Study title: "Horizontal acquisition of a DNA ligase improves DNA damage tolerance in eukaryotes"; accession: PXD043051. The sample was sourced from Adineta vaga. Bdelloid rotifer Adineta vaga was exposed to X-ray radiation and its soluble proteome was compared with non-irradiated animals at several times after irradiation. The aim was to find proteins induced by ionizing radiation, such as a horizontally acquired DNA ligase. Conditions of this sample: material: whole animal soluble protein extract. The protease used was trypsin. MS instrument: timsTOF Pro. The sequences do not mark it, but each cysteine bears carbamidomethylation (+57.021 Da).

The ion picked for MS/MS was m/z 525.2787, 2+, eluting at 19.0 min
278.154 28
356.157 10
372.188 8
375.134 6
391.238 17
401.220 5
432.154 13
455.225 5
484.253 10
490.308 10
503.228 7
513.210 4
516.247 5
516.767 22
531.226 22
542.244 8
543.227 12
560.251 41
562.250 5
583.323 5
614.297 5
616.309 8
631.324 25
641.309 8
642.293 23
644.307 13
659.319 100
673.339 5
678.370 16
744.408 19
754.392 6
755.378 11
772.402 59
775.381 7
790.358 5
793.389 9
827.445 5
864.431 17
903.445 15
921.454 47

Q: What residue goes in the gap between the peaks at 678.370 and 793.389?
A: Gap: 115.019 | Match: aspartate (D) | Residue mass: 115.027

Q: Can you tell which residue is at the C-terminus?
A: Lysine, i.e. K.

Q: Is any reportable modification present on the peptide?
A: No.

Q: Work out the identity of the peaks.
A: y2 278.15, y3 391.24, y4 490.31, y6 678.37, y7 793.39, y8 864.43, y9 921.45, b4 372.19, b6 560.25, b7 659.32, b8 772.40, b9 903.45, y7-H2O 775.38, b6-H2O 542.24, b6-NH3 543.23, b7-H2O 641.31, b7-NH3 642.29, b8-H2O 754.39, b8-NH3 755.38, a7 631.32, a8 744.41, parent-NH3++ 516.77, int. ADGM 375.13, int. GMVI 401.22

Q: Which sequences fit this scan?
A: {"KGADGMVIMK": "secure, 99%"}

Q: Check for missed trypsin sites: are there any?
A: The enzyme failed to cut after K1, giving a count of 1.

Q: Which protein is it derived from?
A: Profilin (EDS130_LOCUS15383, A0A814HKE8, Adineta ricciae), residues 183 to 192 (shared; other genes: 1).

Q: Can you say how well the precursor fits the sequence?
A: Calc. m/z 525.2777, error +1.8 ppm.

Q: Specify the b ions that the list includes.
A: b4, b6, b7, b8 and b9.